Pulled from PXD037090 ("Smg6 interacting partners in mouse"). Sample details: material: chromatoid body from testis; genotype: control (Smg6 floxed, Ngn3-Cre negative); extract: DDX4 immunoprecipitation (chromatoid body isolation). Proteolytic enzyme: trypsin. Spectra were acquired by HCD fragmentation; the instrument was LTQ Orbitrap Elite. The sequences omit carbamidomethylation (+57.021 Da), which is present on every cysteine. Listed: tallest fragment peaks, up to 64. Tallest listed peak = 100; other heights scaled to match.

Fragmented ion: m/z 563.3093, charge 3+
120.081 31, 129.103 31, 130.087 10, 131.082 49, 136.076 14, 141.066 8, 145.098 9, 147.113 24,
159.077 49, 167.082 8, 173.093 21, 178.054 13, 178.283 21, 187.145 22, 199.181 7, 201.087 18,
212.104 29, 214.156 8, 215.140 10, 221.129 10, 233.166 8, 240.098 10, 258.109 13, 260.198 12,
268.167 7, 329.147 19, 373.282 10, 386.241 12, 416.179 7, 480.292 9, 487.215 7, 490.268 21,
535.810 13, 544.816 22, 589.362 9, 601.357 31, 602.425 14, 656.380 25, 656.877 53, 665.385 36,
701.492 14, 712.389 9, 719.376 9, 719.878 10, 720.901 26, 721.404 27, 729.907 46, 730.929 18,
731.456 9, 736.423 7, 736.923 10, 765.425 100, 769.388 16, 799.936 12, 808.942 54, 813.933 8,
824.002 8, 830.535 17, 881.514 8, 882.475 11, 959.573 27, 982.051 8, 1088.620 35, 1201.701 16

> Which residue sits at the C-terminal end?
Lysine, K.

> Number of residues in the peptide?
The peptide is 15 residues long.

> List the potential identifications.
ASAEQIEEEVTKLLK
Reliability: confident

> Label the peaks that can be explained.
- y(1)-H2O, 129.103
- y(1)-NH3, 130.087
- a(2), 131.082
- b(2)-H2O, 141.066
- y(1), 147.113
- b(2), 159.077
- internal-AE-CO, 173.093
- y(3)++, 187.145
- internal-AE, 201.087
- b(3)-H2O, 212.104
- internal-EQ-H2O, 240.098
- internal-EQ, 258.109
- y(2), 260.198
- internal-AEQ, 329.147
- y(3), 373.282
- internal-SAEQ, 416.179
- y(8)++, 480.292
- b(5), 487.215
- y(9)-H2O++, 535.810
- y(9)++, 544.816
- y(10)++, 601.357
- y(5), 602.425
- y(11)-H2O++, 656.380
- y(11)-NH3++, 656.877
- y(11)++, 665.385
- y(6), 701.492
- y(12)-H2O++, 720.901
- y(12)-H2O++ M+1, 721.404
- y(12)++, 729.907
- y(13)++, 765.425
- y(14)-H2O++, 799.936
- y(14)++, 808.942
- y(7), 830.535
- y(8), 959.573
- y(9), 1088.620
- y(10), 1201.701

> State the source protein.
Histidine--tRNA ligase, cytoplasmic (Hars1, Q61035), residues 26 to 40.

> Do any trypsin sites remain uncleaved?
Cleavage was missed after K12, for a total of 1.

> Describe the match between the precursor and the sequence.
Expected m/z 563.3086; deviation +1.2 ppm.

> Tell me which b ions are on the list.
b2 and b5.